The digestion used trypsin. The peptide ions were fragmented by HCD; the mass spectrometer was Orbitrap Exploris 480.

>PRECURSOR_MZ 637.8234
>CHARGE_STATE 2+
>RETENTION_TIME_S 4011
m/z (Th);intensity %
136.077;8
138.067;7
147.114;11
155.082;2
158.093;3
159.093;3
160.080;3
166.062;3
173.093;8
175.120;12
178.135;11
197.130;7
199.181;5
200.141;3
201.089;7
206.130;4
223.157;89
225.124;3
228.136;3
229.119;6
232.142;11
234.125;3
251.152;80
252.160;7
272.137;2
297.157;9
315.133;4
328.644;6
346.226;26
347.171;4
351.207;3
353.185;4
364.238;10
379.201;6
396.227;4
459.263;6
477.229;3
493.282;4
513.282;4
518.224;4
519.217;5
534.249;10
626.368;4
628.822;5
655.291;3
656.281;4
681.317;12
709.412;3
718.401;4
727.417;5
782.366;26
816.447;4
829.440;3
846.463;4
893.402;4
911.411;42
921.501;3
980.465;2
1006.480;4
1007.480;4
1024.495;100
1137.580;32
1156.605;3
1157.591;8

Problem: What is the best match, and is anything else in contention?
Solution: HLIETFGGAACR
Certainty: confident

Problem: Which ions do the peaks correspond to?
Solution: y10 at 1024.495, a2 at 223.157, b2 at 251.152, y9 at 911.411, y11 at 1137.580, y8 at 782.366, b3-H2O at 346.226, y7 at 681.317, y1 at 175.120, b3 at 364.238, y6 at 534.249, parent-H2O++ at 628.822, b4 at 493.282, y9-H2O at 893.402, y10-H2O iso1 at 1007.480, y10-H2O at 1006.480, y1-NH3 at 158.093, y5 at 477.229

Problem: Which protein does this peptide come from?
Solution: Egg-specific protein (693022, Q17219), residues 395 to 406.